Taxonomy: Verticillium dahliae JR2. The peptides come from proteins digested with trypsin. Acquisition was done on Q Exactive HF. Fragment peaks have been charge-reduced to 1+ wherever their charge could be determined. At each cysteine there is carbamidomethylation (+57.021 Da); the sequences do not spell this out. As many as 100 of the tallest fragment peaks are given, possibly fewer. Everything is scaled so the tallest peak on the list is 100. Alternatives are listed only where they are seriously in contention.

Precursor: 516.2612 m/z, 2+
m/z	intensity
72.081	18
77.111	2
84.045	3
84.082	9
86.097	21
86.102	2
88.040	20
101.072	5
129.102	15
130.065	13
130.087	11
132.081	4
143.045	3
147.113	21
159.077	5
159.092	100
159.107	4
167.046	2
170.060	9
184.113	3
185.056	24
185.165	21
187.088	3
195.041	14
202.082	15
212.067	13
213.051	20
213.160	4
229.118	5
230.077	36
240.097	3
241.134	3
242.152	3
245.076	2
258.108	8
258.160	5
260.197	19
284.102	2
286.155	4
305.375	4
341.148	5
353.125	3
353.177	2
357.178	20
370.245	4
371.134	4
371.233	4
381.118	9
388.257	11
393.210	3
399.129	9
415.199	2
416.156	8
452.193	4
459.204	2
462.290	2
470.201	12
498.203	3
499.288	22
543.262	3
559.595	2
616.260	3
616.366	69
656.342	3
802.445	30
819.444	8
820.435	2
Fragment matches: 72.08 = imm V, 84.05 = imm E-H2O, 84.08 = imm K-NH3, 86.10 = imm L/I, 88.04 = a1, 101.07 = imm Q, 129.10 = y1-H2O, 130.09 = y1-NH3, 147.11 = y1, 159.09 = imm W, 202.08 = a2, 212.07 = b2-H2O, 213.05 = b2-NH3, 229.12 = internal-VE, 230.08 = b2, 240.10 = internal-EQ-H2O, 242.15 = internal-QL, 258.11 = internal-EQ, 258.16 = internal-WV-CO, 260.20 = y2, 286.16 = internal-WV, 357.18 = internal-VEQ, 370.25 = y3-H2O, 371.23 = y3-NH3, 388.26 = y3, 393.21 = y6-NH3++, 399.13 = b3-NH3, 415.20 = internal-WVE, 416.16 = b3, 498.20 = b4-NH3, 499.29 = y4-H2O, 616.37 = y5, 802.45 = y6
Sequence: DNWVEQLK
Confidence: 98%
Modified residues: none
Formula: C46H70N12O15
Monoisotopic mass: 1030.5084 Da
Precursor error: -0.5 ppm
Intensity explained: 74%
Backbone bonds with an ion: 5 of 7
Precursor neutral mass: 1030.508 Da
Order taken from the database: D1-N2, V4-E5